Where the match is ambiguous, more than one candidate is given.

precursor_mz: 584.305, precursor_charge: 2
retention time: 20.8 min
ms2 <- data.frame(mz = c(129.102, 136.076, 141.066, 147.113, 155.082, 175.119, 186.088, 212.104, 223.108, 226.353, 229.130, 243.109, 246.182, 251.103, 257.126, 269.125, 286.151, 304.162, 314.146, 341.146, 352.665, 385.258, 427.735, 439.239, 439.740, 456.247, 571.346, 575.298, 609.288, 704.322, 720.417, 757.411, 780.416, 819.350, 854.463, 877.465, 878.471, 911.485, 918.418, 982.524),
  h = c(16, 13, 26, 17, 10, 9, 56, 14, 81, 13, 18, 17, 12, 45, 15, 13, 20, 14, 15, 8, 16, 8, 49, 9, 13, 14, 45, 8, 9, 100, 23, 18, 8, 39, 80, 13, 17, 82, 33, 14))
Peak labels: 147.113 y1 +K, 246.182 y2 +V, 571.346 y5 +PVE, 757.411 y7 +GE, 854.463 y8 +P, 427.735 y8 2+, 911.485 y9 +G, 456.247 y9 2+, 982.524 y10 +A, 186.088 b3 +GGA, 257.126 b4 +A, 314.146 b5 +G, 129.102 y1-H2O, 229.130 a4, 286.151 a5, 575.298 parent-H2O 2+, 155.082 internal GP, 212.104 internal GPG, 341.146 internal GPGE, 609.288 internal PGEPVE
Sequence: GGAAGPGEPVEVK
Match probability: 99%
Modifications: none; Intensity explained: 50%; Backbone bonds with an ion: 7 of 12; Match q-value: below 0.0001; Precursor neutral mass: 1166.595 Da

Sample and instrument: The sample was prepared from Homo sapiens. The sample: strain: MCF7; material: cells; extract: pan-14-3-3 immunoprecipitation. The protease here was trypsin. Fragment spectra were generated by HCD and measured on Orbitrap Exploris 480.